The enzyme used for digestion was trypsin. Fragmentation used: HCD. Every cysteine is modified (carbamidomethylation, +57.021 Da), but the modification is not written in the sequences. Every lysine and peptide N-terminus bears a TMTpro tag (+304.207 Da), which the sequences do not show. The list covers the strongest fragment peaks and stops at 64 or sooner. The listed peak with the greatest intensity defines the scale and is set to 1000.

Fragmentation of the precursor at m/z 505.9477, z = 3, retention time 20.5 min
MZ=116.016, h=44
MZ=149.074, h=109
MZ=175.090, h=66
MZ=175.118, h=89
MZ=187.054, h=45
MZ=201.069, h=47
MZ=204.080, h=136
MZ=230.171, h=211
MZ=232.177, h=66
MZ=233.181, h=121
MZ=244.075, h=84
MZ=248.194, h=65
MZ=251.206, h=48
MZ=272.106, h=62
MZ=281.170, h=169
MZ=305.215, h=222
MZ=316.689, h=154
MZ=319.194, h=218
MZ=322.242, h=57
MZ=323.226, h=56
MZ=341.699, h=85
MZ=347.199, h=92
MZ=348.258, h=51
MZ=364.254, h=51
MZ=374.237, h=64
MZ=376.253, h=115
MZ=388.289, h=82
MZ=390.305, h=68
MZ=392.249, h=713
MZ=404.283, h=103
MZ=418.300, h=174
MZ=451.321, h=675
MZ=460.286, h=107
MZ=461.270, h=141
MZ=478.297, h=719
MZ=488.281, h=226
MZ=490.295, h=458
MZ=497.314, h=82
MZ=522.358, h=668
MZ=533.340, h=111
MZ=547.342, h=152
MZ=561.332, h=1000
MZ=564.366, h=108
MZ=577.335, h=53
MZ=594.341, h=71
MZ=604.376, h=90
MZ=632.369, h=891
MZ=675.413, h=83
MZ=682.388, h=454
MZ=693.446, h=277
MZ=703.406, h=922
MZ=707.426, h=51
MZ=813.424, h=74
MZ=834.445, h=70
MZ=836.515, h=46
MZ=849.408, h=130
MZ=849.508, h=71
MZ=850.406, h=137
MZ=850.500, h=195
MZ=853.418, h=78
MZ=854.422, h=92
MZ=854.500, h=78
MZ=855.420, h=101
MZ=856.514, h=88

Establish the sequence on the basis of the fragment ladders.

Converting the precursor at m/z 505.9477 (3+) to neutral mass gives 1514.821 Da.

y series read C-terminus first; origin at water plus a proton (19.018):
y1 451.321: +432.303 = K(+304.21)
y2 522.358: +71.037 = A
y3 682.388: +160.030 = C(+57.02)
y4 813.424: +131.036 = M
Between the last y ion and the whole peptide (MH+): 702.40 = residues not identified by this step

With a proton (1.007) as the starting point, the b ladder from the N-terminus reads:
b1 376.253: +375.246 = A with the terminal +304.21
b2 490.295: +114.042 = N
b3 561.332: +71.037 = A
b4 632.369: +71.037 = A
b5 703.406: +71.037 = A
b6 834.445: +131.039 = M
Last b ion to MH+ minus water: 663.37 = residues not identified by this step

Match: ANAAAMCAK, calculated mass 1514.819 Da.

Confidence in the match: firm, 99%
Assigned peaks: tag ion (305.215), y(3)^2+ (341.699), a(1) (348.258), b(1) (376.253), y(1) (451.321), b(2) (490.295), y(2) (522.358), a(3) (533.340), b(3) (561.332), a(4) (604.376), b(4) (632.369), a(5) (675.413), y(3) (682.388), b(5) (703.406), y(4) (813.424), b(6) (834.445)